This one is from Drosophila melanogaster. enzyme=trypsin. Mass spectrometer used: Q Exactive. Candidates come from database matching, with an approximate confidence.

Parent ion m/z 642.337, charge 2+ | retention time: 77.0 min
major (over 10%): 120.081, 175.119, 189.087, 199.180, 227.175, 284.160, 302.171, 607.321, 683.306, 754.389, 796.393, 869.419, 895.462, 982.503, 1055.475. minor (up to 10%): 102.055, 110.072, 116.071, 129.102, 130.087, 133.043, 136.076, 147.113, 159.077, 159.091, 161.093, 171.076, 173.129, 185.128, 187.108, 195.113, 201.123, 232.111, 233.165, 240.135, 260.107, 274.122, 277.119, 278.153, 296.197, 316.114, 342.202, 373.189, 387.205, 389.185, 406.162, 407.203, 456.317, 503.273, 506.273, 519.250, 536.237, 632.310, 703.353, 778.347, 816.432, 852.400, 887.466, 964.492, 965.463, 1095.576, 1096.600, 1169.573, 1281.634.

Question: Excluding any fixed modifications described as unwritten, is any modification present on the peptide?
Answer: No modification to report.

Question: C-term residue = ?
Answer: Arginine, R.

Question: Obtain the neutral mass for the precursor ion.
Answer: The neutral mass is 1282.659 Da, from (m/z − 1.00728) × 2.

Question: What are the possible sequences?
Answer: TSIIDFTVTMR
Match confidence: secure

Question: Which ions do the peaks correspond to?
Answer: 869.419 = y7, 982.503 = y8, 754.389 = y6, 284.160 = b3-H2O, 607.321 = y5, 302.171 = b3, 189.087 = b2, 175.119 = y1, 120.081 = immonium F, 161.093 = a2, 1095.576 = y9, 506.273 = y4, 171.076 = b2-H2O, 407.203 = y3, 173.129 = internal-SI-CO, 201.123 = internal-SI, 965.463 = y8-NH3, 342.202 = internal-IID, 852.400 = y7-NH3, 964.492 = y8-H2O
Likely also present: IIC(+57.02)VLFEEMK (2+, m/z 641.33): 147.113 = y1, 227.175 = b2, 278.153 = y2, 387.205 = b3, 536.237 = y4, 683.306 = y5, 796.393 = y6, 895.462 = y7